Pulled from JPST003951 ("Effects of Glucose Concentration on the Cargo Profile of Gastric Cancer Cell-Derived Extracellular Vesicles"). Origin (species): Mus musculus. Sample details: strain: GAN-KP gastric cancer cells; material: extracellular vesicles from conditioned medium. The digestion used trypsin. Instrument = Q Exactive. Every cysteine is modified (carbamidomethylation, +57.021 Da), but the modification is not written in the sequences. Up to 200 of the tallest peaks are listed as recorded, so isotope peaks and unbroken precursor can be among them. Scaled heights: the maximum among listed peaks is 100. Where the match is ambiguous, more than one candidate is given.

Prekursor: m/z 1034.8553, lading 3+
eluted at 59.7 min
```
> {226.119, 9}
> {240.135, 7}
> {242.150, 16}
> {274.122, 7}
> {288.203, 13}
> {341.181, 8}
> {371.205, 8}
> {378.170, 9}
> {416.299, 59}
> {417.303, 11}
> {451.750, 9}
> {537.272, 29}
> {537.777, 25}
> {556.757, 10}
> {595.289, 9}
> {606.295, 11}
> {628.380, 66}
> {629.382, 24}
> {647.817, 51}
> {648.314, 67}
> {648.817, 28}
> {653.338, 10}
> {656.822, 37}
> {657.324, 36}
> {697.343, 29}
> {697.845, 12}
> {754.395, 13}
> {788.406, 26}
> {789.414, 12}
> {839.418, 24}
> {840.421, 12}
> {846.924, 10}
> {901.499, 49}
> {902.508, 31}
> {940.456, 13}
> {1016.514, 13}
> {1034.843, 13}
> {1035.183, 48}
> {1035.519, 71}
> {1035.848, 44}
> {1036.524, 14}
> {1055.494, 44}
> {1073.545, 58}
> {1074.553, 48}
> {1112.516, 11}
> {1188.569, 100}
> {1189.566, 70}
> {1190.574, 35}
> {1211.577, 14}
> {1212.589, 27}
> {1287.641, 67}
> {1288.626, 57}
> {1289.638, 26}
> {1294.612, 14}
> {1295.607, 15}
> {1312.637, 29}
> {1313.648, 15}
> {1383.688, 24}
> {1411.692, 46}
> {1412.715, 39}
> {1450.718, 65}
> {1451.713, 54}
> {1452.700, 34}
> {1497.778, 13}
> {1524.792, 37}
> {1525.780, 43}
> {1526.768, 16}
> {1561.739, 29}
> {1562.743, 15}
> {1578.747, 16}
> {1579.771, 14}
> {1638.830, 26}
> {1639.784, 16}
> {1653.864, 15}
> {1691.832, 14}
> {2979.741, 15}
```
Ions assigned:
ion	m/z
y2	288.203
y3	416.299
y5	628.380
y6	788.406
y7	901.499
y8	1016.514
y9	1073.545
y9(2+)	537.272
y10	1188.569
y11	1287.641
y12	1450.718
y13	1578.747
y14	1691.832
b3	371.205
b6	653.338
b7	839.418
b8	940.456
b9	1055.494
b10	1112.516
b10(2+)	556.757
b11	1211.577
b11(2+)	606.295
b12	1312.637
b12(2+)	656.822
b13	1411.692
b14	1524.792
y13-17	1561.739
b12-18	1294.612
b12-17	1295.607
b12-18(2+)	647.817
b12-17(2+)	648.314
b13-18(2+)	697.343
b14-17(2+)	754.395
int(PQ)	226.119
int(LQ)	242.150
int(LC)	274.122
int(PDK)	341.181
int(YVD)	378.170
y3 13C	417.303
y9(2+) 13C	537.777
y5 13C	629.382
b12-17(2+) 13C	648.817
b12(2+) 13C	657.324
b13-18(2+) 13C	697.845
y6 13C	789.414
b7 13C	840.421
y7 13C	902.508
y9 13C	1074.553
y10 13C	1189.566
y10 13C2	1190.574
b12 13C	1313.648
y12 13C	1451.713
y13-17 13C	1562.743
Proposed sequence: VRDGPQWTDGVTVLQYVDGDLCPDKIR - 99%
Chemical formula: C135H212N38O44S; Theoretical neutral mass: 3101.5240 Da; Precursor mass error: +6.5 ppm; Intensity explained: 73%; Cleavages seen: 20 of 26; Taxon: Mus musculus; Observed mass: 3101.544 Da; Order not fixed by the main ion series: V1-D3, G4-Q6, P23-D24, I26-R27